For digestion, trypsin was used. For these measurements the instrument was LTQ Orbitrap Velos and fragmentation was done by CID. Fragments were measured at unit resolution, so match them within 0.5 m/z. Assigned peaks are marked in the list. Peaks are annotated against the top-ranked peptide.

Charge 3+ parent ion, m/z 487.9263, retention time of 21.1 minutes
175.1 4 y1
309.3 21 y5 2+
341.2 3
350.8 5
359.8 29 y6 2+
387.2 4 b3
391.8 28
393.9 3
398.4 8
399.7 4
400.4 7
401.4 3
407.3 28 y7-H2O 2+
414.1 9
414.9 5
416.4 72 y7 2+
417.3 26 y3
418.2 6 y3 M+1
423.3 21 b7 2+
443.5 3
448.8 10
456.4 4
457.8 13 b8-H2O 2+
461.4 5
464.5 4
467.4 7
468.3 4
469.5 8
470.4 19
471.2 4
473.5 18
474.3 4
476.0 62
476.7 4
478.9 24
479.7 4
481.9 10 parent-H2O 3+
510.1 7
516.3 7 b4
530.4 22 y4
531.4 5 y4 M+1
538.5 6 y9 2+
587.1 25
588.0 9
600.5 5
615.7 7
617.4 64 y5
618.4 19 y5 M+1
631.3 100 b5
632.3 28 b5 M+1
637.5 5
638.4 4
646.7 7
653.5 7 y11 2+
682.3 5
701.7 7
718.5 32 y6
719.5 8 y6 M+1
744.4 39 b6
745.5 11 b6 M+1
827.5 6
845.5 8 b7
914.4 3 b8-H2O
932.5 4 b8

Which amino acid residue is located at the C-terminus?
Arginine [R].

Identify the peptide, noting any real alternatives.
RETEDLTSLNKR
Confidence: very high, 99%

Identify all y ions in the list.
y1, y3, y4, y5, y6, y7, y9 and y11.

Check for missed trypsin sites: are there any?
2 (after R1 and K11).

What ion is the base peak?
The signal at m/z 631.3 is annotated b5: the first 5 residues (RETED), charge 1+.